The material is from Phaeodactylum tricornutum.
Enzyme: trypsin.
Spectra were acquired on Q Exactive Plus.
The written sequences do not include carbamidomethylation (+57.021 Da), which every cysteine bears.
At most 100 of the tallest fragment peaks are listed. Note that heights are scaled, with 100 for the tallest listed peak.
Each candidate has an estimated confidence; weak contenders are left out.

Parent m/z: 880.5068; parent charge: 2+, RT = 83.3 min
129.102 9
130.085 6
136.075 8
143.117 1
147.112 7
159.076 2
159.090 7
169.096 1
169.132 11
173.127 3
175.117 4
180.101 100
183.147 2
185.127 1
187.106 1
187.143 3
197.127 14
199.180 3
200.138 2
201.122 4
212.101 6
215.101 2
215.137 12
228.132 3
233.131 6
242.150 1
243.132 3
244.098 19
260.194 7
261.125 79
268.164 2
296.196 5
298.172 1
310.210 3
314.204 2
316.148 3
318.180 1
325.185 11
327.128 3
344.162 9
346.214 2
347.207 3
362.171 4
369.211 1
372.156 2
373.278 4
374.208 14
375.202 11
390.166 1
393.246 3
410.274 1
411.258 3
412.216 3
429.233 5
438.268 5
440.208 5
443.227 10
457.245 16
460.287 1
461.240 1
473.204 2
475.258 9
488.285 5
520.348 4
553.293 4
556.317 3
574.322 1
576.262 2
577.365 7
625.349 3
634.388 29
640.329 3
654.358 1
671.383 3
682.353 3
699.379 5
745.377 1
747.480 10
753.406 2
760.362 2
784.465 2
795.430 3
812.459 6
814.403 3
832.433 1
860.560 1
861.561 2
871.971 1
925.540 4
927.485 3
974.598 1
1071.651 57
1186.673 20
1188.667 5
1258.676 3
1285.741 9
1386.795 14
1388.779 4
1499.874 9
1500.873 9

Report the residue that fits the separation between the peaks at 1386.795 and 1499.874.
Gap of 113.079 observed, consistent with residue mass 113.084 for leucine or isoleucine (L/I).

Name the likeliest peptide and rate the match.
LM[Oxidation]ITVDPNLIGGFLIK
ID confidence: 0.99

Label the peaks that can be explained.
147.112 y1; 260.194 y2; 373.278 y3; 520.348 y4; 577.365 y5; 634.388 y6; 860.560 y8; 974.598 y9; 1071.651 y10; 1186.673 y11; 1285.741 y12; 1386.795 y13; 1499.874 y14; 261.125 b2; 374.208 b3; 475.258 b4; 574.322 b5; 129.102 y1-H2O; 130.085 y1-NH3; 197.127 b2-CH4SO; 310.210 b3-CH4SO; 411.258 b4-CH4SO; 457.245 b4-H2O; 556.317 b5-H2O; 625.349 b6-CH4SO; 233.131 a2; 346.214 a3; 173.127 internal TV-CO; 187.106 internal VD-CO; 187.143 internal IT-CO; 200.138 internal NL-CO; 201.122 internal TV; 212.101 internal PN; 215.101 internal VD; 215.137 internal IT; 228.132 internal NL; 296.196 internal ITV-H2O; 314.204 internal ITV; 316.148 internal TVD; 318.180 internal GFL; 325.185 internal PNL; 327.128 internal DPN; 344.162 internal M[Oxidation]IT-H2O; 362.171 internal M[Oxidation]IT; 375.202 internal IGGF; 429.233 internal ITVD; 438.268 internal PNLI; 440.208 internal DPNL; 461.240 internal M[Oxidation]ITV; 1500.873 y14 isotope

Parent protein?
ATP synthase subunit delta, chloroplastic (atpD, A0T0F0), residues 145 to 160.

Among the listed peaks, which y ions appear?
y1, y2, y3, y4, y5, y6, y8, y9, y10, y11, y12, y13 and y14.

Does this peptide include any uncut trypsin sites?
Missed sites: 0.

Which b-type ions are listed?
b2, b3, b4 and b5.